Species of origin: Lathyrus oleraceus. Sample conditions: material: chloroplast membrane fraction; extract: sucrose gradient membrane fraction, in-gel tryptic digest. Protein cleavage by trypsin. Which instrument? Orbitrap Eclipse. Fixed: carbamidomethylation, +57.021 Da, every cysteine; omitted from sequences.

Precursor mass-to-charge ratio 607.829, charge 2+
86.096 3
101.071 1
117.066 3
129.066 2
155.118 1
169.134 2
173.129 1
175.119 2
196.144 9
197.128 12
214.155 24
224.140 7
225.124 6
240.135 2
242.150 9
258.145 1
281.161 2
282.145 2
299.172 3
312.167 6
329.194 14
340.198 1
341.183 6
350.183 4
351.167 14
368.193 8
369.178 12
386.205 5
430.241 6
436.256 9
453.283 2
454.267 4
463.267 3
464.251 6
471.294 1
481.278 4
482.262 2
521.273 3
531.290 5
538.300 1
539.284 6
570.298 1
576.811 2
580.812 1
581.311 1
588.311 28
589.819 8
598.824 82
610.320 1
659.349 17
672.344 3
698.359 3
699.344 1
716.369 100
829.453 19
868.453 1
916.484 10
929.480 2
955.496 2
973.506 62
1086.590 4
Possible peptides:
1. QLGSIGAGTTPGR (0.99)
PTMs: none | Formula: C50H87N17O18 | Monoisotopic mass: 1213.6415 Da | Intensity explained: 82% | Cleavages seen: 11 of 12 | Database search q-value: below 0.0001 | Protein's organism: Pisum sativum | Order taken from the database: P11-G12
What each peak is:
175.119: y1
329.194: y3
430.241: y4
531.290: y5
588.311: y6
659.349: y7
716.369: y8
829.453: y9
916.484: y10
973.506: y11
1086.590: y12
242.150: b2
299.172: b3
386.205: b4
312.167: y3-17
570.298: y6-18
698.359: y8-18
699.344: y8-17
955.496: y11-18
224.140: b2-18
225.124: b2-17
281.161: b3-18
282.145: b3-17
368.193: b4-18
369.178: b4-17
481.278: b5-18
482.262: b5-17
538.300: b6-18
539.284: b6-17
610.320: b7-17
868.453: b10-18
101.071: a1
214.155: a2
598.824: precursor-18^2
129.066: internal GA
240.135: internal LGS-18
258.145: internal LGS
86.096: imm(L/I)